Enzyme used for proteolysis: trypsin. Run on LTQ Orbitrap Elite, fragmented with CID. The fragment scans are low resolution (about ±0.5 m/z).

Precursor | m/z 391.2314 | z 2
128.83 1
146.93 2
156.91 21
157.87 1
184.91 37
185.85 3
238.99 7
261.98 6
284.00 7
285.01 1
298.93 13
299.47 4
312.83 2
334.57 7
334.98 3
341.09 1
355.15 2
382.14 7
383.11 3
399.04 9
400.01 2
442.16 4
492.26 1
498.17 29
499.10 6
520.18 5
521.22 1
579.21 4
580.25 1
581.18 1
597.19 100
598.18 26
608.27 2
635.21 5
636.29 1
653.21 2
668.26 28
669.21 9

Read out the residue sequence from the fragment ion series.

For the precursor at m/z 391.2314 in charge state 2+, the neutral mass is 780.448 Da.

y fragments, read from the C-terminus, starting with one water and one proton (19.018):
y1 146.93: +127.91 = K/Q
y2 261.98: +115.05 = D
y3 399.04: +137.06 = H
y4 498.17: +99.13 = V
y5 597.19: +99.02 = V
y6 668.26: +71.07 = A
Final y -> MH+: 113.20 = L/I

The b-ion series, read from the N-terminus, with a start of 1.007 (one proton):
b2 184.91: +183.90 = a mass that would fit A + L/I, or P + S
b3 284.00: +99.09 = V
b5 520.18: +236.18 = a mass that would fit H + V
b6 635.21: +115.03 = D
From the last b ion to the whole peptide (MH+, less water): 128.23 = K/Q

The peptide matched here is IAVVHDK; its mass is calculated as 780.449 Da. The steps do not tell L from I or K from Q, so the letters chosen there are not shown by the ladders.

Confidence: confident, 99%
Fragment annotation:
146.93 → y1
261.98 → y2
399.04 → y3
498.17 → y4
597.19 → y5
298.93 → y5^2
668.26 → y6
334.57 → y6^2
184.91 → b2
284.00 → b3
520.18 → b5
635.21 → b6
579.21 → y5-H2O
156.91 → a2
355.15 → a4
400.01 → y3 iso1
499.10 → y4 iso1
521.22 → b5 iso1
598.18 → y5 iso1
636.29 → b6 iso1
669.21 → y6 iso1